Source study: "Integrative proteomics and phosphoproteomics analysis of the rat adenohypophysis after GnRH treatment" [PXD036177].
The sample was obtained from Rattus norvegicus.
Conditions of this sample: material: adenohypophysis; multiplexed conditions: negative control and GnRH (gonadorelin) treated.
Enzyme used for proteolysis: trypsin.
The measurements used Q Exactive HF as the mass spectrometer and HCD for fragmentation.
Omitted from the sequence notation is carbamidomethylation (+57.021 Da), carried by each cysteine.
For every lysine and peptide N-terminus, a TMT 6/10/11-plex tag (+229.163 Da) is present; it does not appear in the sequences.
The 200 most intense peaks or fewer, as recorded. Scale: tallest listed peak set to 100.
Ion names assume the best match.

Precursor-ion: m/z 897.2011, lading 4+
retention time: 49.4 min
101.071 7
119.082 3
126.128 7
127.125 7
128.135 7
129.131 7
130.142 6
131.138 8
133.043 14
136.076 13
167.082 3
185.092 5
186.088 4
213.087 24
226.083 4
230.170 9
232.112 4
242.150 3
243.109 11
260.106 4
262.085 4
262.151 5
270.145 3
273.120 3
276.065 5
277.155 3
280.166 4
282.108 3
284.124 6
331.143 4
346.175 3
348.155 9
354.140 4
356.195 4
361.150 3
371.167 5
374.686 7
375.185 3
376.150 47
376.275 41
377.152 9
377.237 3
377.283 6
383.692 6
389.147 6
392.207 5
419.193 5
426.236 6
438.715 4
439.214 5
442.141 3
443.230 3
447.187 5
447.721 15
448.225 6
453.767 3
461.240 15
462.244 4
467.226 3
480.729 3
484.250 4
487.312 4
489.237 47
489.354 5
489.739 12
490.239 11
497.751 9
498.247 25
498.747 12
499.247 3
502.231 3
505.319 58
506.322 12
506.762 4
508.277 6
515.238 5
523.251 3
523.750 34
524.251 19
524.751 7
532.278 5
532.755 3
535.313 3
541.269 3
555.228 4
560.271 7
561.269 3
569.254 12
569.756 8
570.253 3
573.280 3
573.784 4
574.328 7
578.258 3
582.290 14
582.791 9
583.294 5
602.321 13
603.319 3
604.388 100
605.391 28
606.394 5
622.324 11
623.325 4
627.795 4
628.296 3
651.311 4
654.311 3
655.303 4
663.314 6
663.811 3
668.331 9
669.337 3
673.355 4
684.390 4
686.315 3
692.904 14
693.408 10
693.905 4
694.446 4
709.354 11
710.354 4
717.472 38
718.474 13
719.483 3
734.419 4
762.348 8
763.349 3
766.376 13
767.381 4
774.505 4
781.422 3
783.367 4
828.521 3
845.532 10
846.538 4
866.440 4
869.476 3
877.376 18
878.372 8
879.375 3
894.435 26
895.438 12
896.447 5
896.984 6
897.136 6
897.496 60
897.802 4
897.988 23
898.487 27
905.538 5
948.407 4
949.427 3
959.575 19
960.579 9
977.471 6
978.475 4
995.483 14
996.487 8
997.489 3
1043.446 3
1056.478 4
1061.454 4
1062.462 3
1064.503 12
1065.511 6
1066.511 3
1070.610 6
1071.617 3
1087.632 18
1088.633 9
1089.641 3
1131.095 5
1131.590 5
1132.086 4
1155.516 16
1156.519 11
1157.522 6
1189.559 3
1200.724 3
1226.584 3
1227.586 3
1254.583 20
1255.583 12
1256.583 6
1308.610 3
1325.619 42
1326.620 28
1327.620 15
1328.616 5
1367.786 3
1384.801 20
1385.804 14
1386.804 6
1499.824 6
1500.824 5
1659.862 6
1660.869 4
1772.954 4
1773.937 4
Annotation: 376.275 -> y1 +K; 505.319 -> y2 +E; 604.388 -> y3 +V; 717.472 -> y4 +I; 845.532 -> y5 +Q; 959.575 -> y6 +N; 1087.632 -> y7 +Q; 1200.724 -> y8 +I; 1384.801 -> y10 +PS; 692.904 -> y10^2; 1499.824 -> y11 +D; 1659.862 -> y12 +C; 1772.954 -> y13 +L; 1131.095 -> y17^2; 377.237 -> b1 +F; 508.277 -> b2 +M; 622.324 -> b3 +N; 709.354 -> b4 +S; 766.376 -> b5 +G; 894.435 -> b6 +Q; 995.483 -> b7 +T; 1155.516 -> b8 +C; 1254.583 -> b9 +V; 1325.619 -> b10 +A; 487.312 -> y2-H2O; 1070.610 -> y7-NH3; 535.313 -> y7-H2O^2; 1367.786 -> y10-NH3; 684.390 -> y10-NH3^2; 977.471 -> b7-H2O; 866.440 -> a6; 1226.584 -> a9; 167.082 -> internal PS-H2O; 185.092 -> internal PS; 186.088 -> internal GQ; 213.087 -> internal PD; 232.112 -> internal CV-CO; 242.150 -> internal IQ; 243.109 -> internal QN; 260.106 -> internal CV; 262.085 -> internal TC; 273.120 -> internal SGQ; 276.065 -> internal CD; 277.155 -> internal YI; 284.124 -> internal APD; 331.143 -> internal CVA; 356.195 -> internal IQN; 371.167 -> internal QNQ; 376.150 -> internal PDY; 389.147 -> internal LCD; 426.236 -> internal PSIQ; 447.187 -> internal APDY; 484.250 -> internal IQNQ; 489.237 -> internal PDYI; 502.231 -> internal ILCD; 602.321 -> internal PDYIL; 762.348 -> internal PDYILC; 101.071 -> imm(Q); 133.043 -> imm(C(cam)); 136.076 -> imm(Y); 230.170 -> whole tag; 126.128 -> tag reporter; 127.125 -> tag reporter; 128.135 -> tag reporter; 129.131 -> tag reporter; 130.142 -> tag reporter; 131.138 -> tag reporter; 377.152 -> internal PDY+i; 490.239 -> internal PDYI+i; 506.322 -> y2+i; 603.319 -> internal PDYIL+i; 605.391 -> y3+i; 606.394 -> y3+2i; 623.325 -> b3+i; 693.408 -> y10^2+i; 693.905 -> y10^2+2i; 710.354 -> b4+i; 718.474 -> y4+i; 719.483 -> y4+2i; 763.349 -> internal PDYILC+i; 767.381 -> b5+i; 846.538 -> y5+i; 895.438 -> b6+i; 896.447 -> b6+2i; 960.579 -> y6+i; 978.475 -> b7-H2O+i; 996.487 -> b7+i; 997.489 -> b7+2i; 1071.617 -> y7-NH3+i; 1088.633 -> y7+i; 1089.641 -> y7+2i; 1131.590 -> y17^2+i; 1132.086 -> y17^2+2i; 1156.519 -> b8+i; 1157.522 -> b8+2i; 1227.586 -> a9+i; 1255.583 -> b9+i; 1256.583 -> b9+2i; 1326.620 -> b10+i; 1327.620 -> b10+2i; 1328.616 -> b10+3i; 1385.804 -> y10+i; 1386.804 -> y10+2i; 1500.824 -> y11+i; 1660.869 -> y12+i
Top candidate: FMNSGQTCVAPDYILCDPSIQNQIVEK - near certain
Chemical formula: C150[13C]8H251N37[15N]2O49S3 | Mass error: +0.9 ppm | Protein match: Aldehyde dehydrogenase, dimeric NADP-preferring (Aldh3a1, P11883) | Protein's organism: Rattus norvegicus | Observed mass: 3584.775 Da | Order taken from the database: P11-I14, P18-S19